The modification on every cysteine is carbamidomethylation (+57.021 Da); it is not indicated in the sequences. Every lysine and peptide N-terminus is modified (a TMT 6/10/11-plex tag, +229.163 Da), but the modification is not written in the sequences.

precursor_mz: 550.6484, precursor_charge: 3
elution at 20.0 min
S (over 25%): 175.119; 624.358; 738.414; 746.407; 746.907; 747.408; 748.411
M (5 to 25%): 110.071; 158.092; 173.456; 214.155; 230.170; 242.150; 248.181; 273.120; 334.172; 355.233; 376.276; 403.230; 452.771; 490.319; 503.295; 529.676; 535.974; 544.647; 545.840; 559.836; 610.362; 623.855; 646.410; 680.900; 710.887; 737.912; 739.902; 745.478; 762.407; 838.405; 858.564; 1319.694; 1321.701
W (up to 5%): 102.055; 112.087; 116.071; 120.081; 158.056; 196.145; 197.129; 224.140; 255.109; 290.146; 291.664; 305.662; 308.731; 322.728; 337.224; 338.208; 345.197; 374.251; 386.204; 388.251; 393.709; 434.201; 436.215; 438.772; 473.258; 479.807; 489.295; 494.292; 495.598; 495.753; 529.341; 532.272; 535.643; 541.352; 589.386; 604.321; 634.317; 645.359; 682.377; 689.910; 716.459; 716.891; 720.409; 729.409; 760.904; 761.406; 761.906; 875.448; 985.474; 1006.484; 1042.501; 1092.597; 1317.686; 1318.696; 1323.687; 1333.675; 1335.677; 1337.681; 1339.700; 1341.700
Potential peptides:
1) GKMETLEIDR	secure
Calculated monoisotopic mass: 1648.9224 Da
Share of listed intensity explained: 41%
From protein: Tektin-2 (TEKT2, Q9UIF3)
Location: 178-187
Observed mass: 1648.923 Da
Stretches of unproven order: none
Fragment ions: y1 (175.119), y2 (290.146), y3 (403.230), y4 (532.272), y5 (645.359), y6 (746.407), y7 (875.448), y8 (1006.484), y9(2+) (682.377), b2(2+) (322.728), b3(2+) (388.251), b4(2+) (452.771), b5(2+) (503.295), b6(2+) (559.836), b7(2+) (624.358), b8(2+) (680.900), b9(2+) (738.414), y1-NH3 (158.092), y2-NH3 (273.120), y3-NH3 (386.204), b5-H2O(2+) (494.292), b9-H2O(2+) (729.409), precursor-H2O(3+) (544.647), immonium E (102.055), immonium R-NH3 (112.087), cleaved tag (230.170)

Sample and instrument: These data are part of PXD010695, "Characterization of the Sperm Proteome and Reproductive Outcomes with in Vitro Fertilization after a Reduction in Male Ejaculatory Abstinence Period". The sample originates from Homo sapiens. Conditions of this sample: material: sperm from semen; clinical group: normal. The protease here was trypsin. Fragmentation was carried out by HCD, with Orbitrap Fusion as the instrument.